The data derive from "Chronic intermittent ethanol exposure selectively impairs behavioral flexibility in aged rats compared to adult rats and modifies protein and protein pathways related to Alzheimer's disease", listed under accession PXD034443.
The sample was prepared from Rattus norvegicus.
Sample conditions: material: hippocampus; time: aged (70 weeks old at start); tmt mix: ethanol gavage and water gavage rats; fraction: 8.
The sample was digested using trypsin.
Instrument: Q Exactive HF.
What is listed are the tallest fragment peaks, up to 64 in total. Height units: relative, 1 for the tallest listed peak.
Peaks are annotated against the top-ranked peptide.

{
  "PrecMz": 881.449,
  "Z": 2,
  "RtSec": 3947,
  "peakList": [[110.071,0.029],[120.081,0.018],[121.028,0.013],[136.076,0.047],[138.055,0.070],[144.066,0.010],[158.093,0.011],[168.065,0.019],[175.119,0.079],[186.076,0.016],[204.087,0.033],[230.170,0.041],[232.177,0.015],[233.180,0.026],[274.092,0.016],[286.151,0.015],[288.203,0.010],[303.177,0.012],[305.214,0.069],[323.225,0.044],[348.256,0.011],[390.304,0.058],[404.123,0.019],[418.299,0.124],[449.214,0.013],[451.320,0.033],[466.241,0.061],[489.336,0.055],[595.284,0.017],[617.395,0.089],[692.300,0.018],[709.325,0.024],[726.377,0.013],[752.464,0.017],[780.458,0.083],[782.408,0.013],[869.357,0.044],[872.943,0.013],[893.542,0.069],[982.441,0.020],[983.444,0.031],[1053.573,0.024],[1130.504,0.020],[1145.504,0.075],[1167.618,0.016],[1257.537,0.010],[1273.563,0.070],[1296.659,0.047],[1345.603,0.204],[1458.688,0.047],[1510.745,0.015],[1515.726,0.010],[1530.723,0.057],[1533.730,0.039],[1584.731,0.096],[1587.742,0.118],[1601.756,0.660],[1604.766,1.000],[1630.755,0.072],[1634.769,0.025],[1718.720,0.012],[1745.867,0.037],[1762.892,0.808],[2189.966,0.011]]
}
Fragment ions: {"y1": 175.12, "y2": 303.18, "y3": 466.24, "y4": 595.28, "y5": 709.33, "y6": 869.36, "y7": 982.44, "y8": 1145.50, "y9": 1273.56, "b1": 418.30, "b2": 489.34, "b3": 617.40, "b4": 780.46, "b5": 893.54, "b6": 1053.57, "b7": 1167.62, "b8": 1296.66, "y1-17": 158.09, "y2-17": 286.15, "y3-17": 449.21, "y5-17": 692.30, "a1": 390.30, "a4": 752.46, "prec-17^2": 872.94, "internal C(cam)NE": 404.12, "imm. Y": 136.08, "cleaved tag": 305.21}
Putative IDs:
- (tmtpro)-LAQYLC(cam)NEYQR 0.99
Modifications: a TMTpro tag on the N-terminus and carbamidomethylation on C6
Calculated mass: 1760.8840 Da
Matched intensity: 24%
Bond coverage: 10 of 10
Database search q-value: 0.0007
Organism: Rattus norvegicus
Precursor neutral mass: 1760.883 Da